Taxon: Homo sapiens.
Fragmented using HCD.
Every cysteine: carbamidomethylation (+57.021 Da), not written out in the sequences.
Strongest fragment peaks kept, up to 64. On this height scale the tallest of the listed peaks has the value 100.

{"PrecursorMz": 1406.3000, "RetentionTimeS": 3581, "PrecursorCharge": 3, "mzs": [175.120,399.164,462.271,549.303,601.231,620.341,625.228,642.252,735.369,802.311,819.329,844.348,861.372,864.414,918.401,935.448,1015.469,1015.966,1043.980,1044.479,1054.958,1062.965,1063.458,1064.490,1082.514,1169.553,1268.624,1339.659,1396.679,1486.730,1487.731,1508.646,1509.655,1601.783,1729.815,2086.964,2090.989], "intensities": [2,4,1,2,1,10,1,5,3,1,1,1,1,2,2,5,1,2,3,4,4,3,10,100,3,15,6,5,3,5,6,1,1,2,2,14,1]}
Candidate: AEDDPLQAKAYEADAQEQRGANDQDFAVSFAEDASSSLR isolated at M+1 (0.25); AEDDPLQAKAYEADAQEQ[+0.9840]RGANDQDFAVSFAEDASSSLR (0.15); AEDDPLQ[+0.9840]AKAYEADAQEQRGANDQDFAVSFAEDASSSLR (0.15); AEDDPLQAKAYEADAQ[+0.9840]EQRGANDQDFAVSFAEDASSSLR (0.15)
Measured neutral mass: 4215.878 Da (M+1 peak)
Assigned peaks (first sequence):
175.120 y(1)
462.271 y(4)
549.303 y(5)
620.341 y(6)
735.369 y(7)
864.414 y(8)
935.448 y(9)
1082.514 y(10)
1169.553 y(11)
1268.624 y(12)
1339.659 y(13)
1486.730 y(14)
1729.815 y(16)
1015.469 y(19)^2+
2086.964 y(20)
1043.980 y(20)^2+
1015.966 y(19)^2+ iso1
1044.479 y(20)^2+ iso1
1487.731 y(14) iso1